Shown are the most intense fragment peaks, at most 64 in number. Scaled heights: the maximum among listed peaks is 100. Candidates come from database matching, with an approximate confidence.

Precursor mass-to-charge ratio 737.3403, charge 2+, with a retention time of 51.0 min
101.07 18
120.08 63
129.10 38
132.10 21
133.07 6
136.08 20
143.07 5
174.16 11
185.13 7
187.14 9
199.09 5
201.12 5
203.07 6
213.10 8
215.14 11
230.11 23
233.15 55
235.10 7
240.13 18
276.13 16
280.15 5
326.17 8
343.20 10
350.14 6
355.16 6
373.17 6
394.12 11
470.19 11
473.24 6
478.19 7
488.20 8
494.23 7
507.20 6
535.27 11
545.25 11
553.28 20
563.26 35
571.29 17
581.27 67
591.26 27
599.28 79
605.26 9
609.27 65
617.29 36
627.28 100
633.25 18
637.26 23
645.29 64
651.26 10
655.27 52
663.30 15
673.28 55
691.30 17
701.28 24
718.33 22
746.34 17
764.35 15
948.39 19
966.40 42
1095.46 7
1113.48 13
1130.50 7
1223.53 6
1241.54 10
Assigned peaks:
y1+ +L	132.10
y2+ +T	233.15
b3+ +EKD	373.17
b4+ +D	488.20
b5+ +Y	651.26
b6+ +L	764.35
b8+ +SD	966.40
b9+ +F	1113.48
b10+ +Q	1241.54
y2-H2O+	215.14
y3-H2O+	343.20
b2-H2O+	240.13
b3-H2O+	355.16
b4-H2O+	470.19
b5-H2O+	633.25
b6-H2O+	746.34
b8-H2O+	948.39
b9-H2O+	1095.46
b10-H2O+	1223.53
int SDF	350.14
int DDY	394.12
int SDFQ	478.19
imm Q	101.07
imm F	120.08
imm Y	136.08
Rank 1: EKDDYLSDFQTL (firm)
PTMs: none; Calculated monoisotopic mass: 1472.6671 Da; Precursor error: -0.7 ppm; Measured neutral mass: 1472.666 Da; Order taken from the database: E1-D3, S7-D8

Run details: Digestion was done with trypsin.